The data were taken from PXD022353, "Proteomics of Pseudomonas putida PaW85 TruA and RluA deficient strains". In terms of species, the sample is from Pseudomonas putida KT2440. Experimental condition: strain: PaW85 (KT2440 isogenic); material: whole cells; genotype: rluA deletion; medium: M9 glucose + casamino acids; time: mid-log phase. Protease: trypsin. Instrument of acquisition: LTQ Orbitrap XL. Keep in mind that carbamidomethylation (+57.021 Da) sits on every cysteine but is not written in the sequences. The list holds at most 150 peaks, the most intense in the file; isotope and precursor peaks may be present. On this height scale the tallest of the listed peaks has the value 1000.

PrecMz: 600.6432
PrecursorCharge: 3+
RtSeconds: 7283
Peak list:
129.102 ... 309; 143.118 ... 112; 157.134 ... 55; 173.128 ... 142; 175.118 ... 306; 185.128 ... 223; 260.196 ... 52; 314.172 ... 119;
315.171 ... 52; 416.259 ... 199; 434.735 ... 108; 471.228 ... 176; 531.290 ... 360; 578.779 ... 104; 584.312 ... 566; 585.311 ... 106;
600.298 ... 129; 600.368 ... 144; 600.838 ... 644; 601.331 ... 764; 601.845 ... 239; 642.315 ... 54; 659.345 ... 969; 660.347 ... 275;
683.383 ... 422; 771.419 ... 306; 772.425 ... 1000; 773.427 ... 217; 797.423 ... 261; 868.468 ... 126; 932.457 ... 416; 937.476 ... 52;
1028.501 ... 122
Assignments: 175.12 (y1) | 416.26 (y3) | 434.74 (b8++) | 471.23 (b4) | 531.29 (y4) | 584.31 (b5) | 585.31 (b5 iso1) | 642.32 (y5-NH3) | 659.35 (y5) | 660.35 (y5 iso1) | 683.38 (b6) | 772.43 (y6) | 773.43 (y6 iso1) | 797.42 (b7) | 868.47 (b8) | 932.46 (y7) | 1028.50 (b9)
Peptide: ARNELVNACIQDLQR, almost certain
PTMs: only the fixed ones; Calculated mass: 1798.9108 Da; Precursor error: -1.7 ppm; Share of listed intensity explained: 62%; Backbone bonds with an ion: 10 of 14; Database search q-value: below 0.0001; Source protein: Lipoprotein (PP_5710, A0A140FWR3); Residues: 112-126; Taxon: Pseudomonas putida; Precursor neutral mass: 1798.908 Da; Order taken from the database: A1-E4, L13-Q14